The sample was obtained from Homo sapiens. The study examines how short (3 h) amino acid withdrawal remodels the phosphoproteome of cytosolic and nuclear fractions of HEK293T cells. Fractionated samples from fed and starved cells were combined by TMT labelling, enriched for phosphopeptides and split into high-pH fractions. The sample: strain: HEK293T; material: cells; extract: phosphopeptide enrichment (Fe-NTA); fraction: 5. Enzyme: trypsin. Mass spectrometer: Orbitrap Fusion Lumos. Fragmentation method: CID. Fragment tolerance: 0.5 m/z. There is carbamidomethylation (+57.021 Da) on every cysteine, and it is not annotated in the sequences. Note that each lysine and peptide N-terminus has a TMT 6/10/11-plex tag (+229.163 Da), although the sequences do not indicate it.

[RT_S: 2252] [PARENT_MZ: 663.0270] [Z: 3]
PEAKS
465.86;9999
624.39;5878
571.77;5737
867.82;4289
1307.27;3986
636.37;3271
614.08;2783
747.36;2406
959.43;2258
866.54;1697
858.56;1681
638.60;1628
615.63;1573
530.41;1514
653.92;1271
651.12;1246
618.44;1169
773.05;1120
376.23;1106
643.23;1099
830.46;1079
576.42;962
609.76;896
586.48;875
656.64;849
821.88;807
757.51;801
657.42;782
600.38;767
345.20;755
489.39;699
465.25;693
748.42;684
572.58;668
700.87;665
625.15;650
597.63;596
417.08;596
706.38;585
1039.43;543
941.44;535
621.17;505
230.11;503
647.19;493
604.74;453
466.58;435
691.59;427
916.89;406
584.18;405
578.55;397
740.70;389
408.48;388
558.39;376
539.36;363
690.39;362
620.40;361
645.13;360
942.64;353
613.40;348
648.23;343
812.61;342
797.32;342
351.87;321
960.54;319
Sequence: DKLDET(ph)GNSLK 99%
Mods: phosphorylation on T6
Elemental formula: C74[13C]12H147N17[15N]3O30P
Calculated mass: 1986.0643 Da
Precursor error: -2.6 ppm
Matched intensity: 44%
Cleavages seen: 10 of 10
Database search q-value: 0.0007
Organism: Homo sapiens
Assignments: 345.20 = b1, 351.87 = b2^2, 376.23 = y1, 408.48 = b3^2, 465.86 = b4^2, 489.39 = y2, 530.41 = b5^2, 558.39 = y3-18, 571.77 = b6-98^2, 576.42 = y3, 600.38 = b7-98^2, 643.23 = y9^2, 690.39 = y4, 700.87 = b9-98^2, 706.38 = b8^2, 747.36 = y5, 748.42 = y5 M+1, 757.51 = b10-98^2, 773.05 = y10-98^2, 821.88 = y10^2, 830.46 = y6-98, 959.43 = y7-98, 960.54 = y7-98 M+1, 1039.43 = y7-18